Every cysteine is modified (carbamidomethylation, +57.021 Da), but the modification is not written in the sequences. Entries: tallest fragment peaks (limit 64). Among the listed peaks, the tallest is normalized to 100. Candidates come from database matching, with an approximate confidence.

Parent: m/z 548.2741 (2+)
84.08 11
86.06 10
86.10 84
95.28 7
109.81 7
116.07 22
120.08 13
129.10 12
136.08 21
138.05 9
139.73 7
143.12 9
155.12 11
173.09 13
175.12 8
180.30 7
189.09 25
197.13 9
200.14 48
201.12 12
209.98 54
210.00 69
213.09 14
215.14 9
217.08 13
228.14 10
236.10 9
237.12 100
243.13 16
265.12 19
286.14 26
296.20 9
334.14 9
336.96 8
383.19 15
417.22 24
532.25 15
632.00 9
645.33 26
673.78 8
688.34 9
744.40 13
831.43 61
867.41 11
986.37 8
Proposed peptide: TYSVLDNGAR 99%
Mods: none
Calculated mass: 1094.5356 Da
Bonds covered: 6 of 9
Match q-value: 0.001
Species: Dictyostelium discoideum
Neutral mass: 1094.534 Da
Order taken from the database: T1-Y2, N7-A9
Annotated peaks:
  86.10 immonium L/I
  136.08 immonium Y
  175.12 y(1)
  237.12 a(2)
  265.12 b(2)
  334.14 b(3)-18
  417.22 y(4)
  532.25 y(5)
  645.33 y(6)
  744.40 y(7)
  831.43 y(8)

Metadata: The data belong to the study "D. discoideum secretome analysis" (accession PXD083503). Sample from Dictyostelium discoideum. Digestion of the proteins employed trypsin. The mass spectrometer used for acquisition was Q Exactive.